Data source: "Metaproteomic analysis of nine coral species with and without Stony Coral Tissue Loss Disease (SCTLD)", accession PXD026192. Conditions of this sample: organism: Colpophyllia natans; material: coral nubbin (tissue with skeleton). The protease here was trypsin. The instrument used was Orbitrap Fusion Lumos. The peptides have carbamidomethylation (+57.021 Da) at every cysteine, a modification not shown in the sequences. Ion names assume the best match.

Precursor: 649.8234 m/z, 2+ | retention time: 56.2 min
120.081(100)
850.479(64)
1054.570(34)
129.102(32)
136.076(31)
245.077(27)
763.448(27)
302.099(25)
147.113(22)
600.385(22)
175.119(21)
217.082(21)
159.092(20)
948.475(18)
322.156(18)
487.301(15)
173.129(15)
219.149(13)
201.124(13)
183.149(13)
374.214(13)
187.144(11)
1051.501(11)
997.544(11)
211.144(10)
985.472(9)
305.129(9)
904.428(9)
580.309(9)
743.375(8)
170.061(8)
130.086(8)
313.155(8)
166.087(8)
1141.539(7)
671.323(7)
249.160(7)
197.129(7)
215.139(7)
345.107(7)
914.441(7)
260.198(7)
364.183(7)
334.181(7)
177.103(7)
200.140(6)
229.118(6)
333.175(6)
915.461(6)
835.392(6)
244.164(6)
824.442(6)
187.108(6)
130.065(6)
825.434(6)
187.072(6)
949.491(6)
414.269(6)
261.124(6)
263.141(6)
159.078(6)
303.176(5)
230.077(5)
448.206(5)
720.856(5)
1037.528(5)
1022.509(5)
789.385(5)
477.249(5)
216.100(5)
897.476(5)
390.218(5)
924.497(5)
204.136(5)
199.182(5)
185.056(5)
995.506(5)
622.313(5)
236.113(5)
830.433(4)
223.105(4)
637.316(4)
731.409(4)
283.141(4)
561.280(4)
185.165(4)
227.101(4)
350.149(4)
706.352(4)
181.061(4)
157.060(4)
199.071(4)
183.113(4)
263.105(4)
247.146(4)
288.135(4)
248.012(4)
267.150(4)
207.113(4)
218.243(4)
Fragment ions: y1 +R 175.119, y3 +GA 303.176, y4 +A 374.214, y5 +L 487.301, y6 +L 600.385, y7 +Y 763.448, y8 +S 850.479, y9 +F 997.544, y10 +G 1054.570, b2 +DE 245.077, b3 +G 302.099, a2 217.082, int(EG-CO) 159.078, int(EG) 187.072, imm(F) 120.081, imm(Y) 136.076
Candidate: DEGFSYLLAGAR
Match confidence: 99%
Other possibilities: none
PTMs: none
Molecular formula: C58H87N15O19
Monoisotopic mass: 1297.6303 Da
Error: +1.5 ppm
Bond coverage: 9 of 11
Observed mass: 1297.632 Da
Residues the ladder does not order: D1-E2, G10-A11